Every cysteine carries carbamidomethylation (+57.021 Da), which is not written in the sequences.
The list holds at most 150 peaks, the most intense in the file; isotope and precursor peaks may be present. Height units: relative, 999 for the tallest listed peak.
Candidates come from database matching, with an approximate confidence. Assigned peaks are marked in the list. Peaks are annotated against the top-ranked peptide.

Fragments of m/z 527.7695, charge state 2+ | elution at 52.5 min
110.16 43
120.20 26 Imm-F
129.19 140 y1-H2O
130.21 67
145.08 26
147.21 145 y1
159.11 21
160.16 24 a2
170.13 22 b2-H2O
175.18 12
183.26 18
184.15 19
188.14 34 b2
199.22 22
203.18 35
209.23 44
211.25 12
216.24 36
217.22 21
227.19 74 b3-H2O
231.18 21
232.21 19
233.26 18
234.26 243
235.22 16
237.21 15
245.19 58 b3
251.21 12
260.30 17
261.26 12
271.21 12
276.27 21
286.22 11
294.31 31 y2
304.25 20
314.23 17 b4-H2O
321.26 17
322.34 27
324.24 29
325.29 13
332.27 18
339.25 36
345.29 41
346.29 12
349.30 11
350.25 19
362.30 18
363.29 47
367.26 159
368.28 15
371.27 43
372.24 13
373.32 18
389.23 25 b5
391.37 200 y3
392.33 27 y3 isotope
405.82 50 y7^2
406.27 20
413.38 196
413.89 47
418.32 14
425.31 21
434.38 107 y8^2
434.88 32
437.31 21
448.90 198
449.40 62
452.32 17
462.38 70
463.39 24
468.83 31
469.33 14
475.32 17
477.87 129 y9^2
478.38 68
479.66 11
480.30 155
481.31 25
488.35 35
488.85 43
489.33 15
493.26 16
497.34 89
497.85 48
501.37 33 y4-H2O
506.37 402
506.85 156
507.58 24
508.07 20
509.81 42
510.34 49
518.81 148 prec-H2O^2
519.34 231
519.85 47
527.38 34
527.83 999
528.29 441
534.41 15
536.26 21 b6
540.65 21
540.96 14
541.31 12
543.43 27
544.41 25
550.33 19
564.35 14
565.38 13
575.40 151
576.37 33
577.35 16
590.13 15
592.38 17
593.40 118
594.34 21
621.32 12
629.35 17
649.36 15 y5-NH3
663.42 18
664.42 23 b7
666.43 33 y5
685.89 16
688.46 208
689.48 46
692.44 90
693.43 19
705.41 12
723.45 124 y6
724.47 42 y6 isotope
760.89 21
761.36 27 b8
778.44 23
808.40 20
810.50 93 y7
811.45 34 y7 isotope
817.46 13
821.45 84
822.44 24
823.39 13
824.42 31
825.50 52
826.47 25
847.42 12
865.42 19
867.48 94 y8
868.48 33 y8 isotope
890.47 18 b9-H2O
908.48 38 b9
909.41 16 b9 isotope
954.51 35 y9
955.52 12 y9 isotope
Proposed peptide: [Carbamyl]-GSGSGFKPFK
ID confidence: 80%
Close rivals: none
Precursor neutral mass: 1053.524 Da

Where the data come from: Taxonomy: Homo sapiens. The peptides come from proteins digested with trypsin. Fragmentation: HCD; instrument: Orbitrap Fusion Lumos. Fragment masses are of low resolution, good to about 0.5 m/z.